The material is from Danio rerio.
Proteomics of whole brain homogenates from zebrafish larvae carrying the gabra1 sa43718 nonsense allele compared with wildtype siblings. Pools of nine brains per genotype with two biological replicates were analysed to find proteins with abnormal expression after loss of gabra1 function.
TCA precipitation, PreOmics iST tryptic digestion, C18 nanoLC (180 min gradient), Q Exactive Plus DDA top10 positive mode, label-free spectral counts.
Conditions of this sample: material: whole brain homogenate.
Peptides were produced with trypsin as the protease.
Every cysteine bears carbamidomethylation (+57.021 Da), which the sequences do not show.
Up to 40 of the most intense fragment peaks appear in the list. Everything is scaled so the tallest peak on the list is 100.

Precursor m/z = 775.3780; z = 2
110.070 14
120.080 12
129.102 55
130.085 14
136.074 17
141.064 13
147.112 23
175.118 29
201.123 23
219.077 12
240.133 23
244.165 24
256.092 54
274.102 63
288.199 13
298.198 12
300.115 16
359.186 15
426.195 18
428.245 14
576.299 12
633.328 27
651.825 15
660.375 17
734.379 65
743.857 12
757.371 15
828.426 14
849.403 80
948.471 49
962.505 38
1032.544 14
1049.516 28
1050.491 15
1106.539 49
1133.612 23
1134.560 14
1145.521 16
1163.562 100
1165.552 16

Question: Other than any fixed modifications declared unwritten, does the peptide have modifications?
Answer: No, none to report.

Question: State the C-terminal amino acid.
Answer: Arginine, i.e. R.

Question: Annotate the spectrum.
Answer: y1 (175.12) | y7 (633.33) | y8 (734.38) | y9 (849.40) | y10 (948.47) | y11 (1049.52) | y12 (1106.54) | y13 (1163.56) | b3 (274.10) | b2-H2O (141.06) | b3-H2O (256.09) | b5-H2O (426.20) | int(TV) (201.12)

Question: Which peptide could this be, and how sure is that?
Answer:
  ASDLGGTVDTGSAGSVR (very high, 99%)

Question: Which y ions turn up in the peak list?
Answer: y1, y7, y8, y9, y10, y11, y12 and y13.